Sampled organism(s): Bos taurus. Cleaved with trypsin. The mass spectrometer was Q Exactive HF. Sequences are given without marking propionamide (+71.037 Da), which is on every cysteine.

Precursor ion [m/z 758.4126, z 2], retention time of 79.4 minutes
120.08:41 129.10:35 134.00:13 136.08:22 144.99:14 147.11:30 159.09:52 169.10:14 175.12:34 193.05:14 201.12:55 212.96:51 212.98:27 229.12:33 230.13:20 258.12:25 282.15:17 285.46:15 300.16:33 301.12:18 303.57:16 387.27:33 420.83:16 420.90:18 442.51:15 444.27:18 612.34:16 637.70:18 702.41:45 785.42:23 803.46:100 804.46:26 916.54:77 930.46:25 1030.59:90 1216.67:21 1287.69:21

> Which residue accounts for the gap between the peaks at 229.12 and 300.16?
A difference of 71.04 is observed; it matches alanine (A), residue mass 71.04.

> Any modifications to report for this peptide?
No, there is none to report.

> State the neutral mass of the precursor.
From (m/z − 1.00728) × 2 we get 1514.811 Da.

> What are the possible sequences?
EVAWNLTSIDLVR
Match confidence: confident

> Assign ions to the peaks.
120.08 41 ?
129.10 35 ?
134.00 13 ?
136.08 22 ?
144.99 14 ?
147.11 30 ?
159.09 52 immonium W
169.10 14 ?
175.12 34 y1
193.05 14 ?
201.12 55 a2
212.96 51 ?
212.98 27 ?
229.12 33 b2
230.13 20 internal-AW-CO
258.12 25 internal-AW
282.15 17 b3-H2O
285.46 15 ?
300.16 33 b3
301.12 18 ?
303.57 16 ?
387.27 33 y3
420.83 16 ?
420.90 18 ?
442.51 15 ?
444.27 18 ?
612.34 16 ?
637.70 18 ?
702.41 45 y6
785.42 23 ?
803.46 100 y7
804.46 26 ?
916.54 77 y8
930.46 25 ?
1030.59 90 y9
1216.67 21 y10
1287.69 21 y11